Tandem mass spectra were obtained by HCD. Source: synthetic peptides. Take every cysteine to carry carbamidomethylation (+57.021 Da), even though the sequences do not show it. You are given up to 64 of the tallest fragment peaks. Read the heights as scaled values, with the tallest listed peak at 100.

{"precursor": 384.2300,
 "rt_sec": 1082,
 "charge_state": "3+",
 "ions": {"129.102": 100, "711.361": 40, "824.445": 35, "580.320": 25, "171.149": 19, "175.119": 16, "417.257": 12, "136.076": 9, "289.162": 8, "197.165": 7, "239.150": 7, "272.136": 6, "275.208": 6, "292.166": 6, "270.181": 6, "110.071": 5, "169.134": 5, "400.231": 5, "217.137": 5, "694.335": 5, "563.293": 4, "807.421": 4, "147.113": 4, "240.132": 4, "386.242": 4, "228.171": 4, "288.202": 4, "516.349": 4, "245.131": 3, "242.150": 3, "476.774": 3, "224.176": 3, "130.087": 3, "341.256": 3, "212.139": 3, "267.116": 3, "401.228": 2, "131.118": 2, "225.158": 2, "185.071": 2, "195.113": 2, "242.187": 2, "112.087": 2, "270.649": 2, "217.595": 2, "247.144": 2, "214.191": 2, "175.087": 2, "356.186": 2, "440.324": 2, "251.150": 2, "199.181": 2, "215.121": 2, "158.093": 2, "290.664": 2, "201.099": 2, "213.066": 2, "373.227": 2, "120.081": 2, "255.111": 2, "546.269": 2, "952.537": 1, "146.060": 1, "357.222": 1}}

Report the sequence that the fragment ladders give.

The 3+ precursor at m/z 384.2300 corresponds to a neutral mass of 1149.668 Da.

Start at 19.018 (water plus a proton) and follow the y series from the C-terminus:
y1 175.119: +156.101 = R
y2 289.162: +114.043 = N
y3 417.257: +128.095 = K
y4 580.320: +163.063 = Y
y5 711.361: +131.041 = M
y6 824.445: +113.084 = L/I
y7 952.537: +128.092 = K
The last y ion falls 198.14 short of MH+, which corresponds to a gap consistent with V + V

Putting the steps together: [gap 198.14]KLMYKNR. This is not a full sequence. Each L may be isoleucine.

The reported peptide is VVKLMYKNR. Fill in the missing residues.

VV accounts for the 198.14 gap (calc. 198.137).
Calculated mass 1149.669 Da; observed 1149.668 Da.

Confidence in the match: very high
Fragment assignments: 711.361 -> y5 | 824.445 -> y6 | 580.320 -> y4 | 171.149 -> a2 | 175.119 -> y1 | 417.257 -> y3 | 136.076 -> imm Y | 289.162 -> y2 | 272.136 -> y2-NH3 | 292.166 -> internal-YK | 400.231 -> y3-NH3 | 217.137 -> internal-LM-CO | 694.335 -> y5-NH3 | 563.293 -> y4-NH3 | 807.421 -> y6-NH3 | 228.171 -> internal-VK | 245.131 -> internal-LM | 476.774 -> y7 2+ | 341.256 -> internal-VKL | 242.187 -> internal-KL | 112.087 -> imm R-NH3 | 214.191 -> internal-KL-CO | 356.186 -> y5 2+ | 440.324 -> b4 | 158.093 -> y1-NH3 | 290.664 -> y4 2+ | 373.227 -> internal-KLM | 952.537 -> y7